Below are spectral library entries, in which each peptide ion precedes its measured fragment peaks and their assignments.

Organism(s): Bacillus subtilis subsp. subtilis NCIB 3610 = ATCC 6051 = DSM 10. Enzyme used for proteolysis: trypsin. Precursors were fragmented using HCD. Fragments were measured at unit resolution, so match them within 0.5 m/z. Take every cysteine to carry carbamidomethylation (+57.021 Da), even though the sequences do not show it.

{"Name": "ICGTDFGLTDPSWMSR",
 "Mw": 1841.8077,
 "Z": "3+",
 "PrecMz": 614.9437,
 "masses": [201.04, 215.09, 217.10, 226.15, 227.13, 228.12, 258.15, 272.33, 274.07, 314.17, 371.16, 373.19, 382.32, 387.24, 443.96, 469.18, 474.25, 484.13, 500.90, 502.16, 516.21, 547.16, 579.01, 587.13, 597.14, 598.15, 606.34, 666.16, 675.22, 733.16, 751.10, 752.17, 763.24, 764.34, 791.33, 878.28, 879.40, 979.22, 1001.55, 1002.44],
 "heights": [12, 15, 14, 11, 11, 16, 13, 11, 16, 11, 15, 11, 47, 19, 11, 11, 15, 18, 31, 25, 16, 12, 18, 25, 32, 19, 13, 22, 20, 16, 25, 11, 100, 31, 15, 16, 11, 11, 28, 11],
 "label": ["", "", "", "", "", "", "", "", "b2", "", "", "", "y6²⁺", "", "", "", "b9-H2O²⁺", "", "", "", "", "b5 or y9²⁺", "y4", "", "", "", "", "y5", "", "b7-H2O", "b7", "b7 iso1", "y6", "y6 iso1", "b14²⁺", "y7", "y7 iso1", "y8", "", ""]}
Confidence: 99%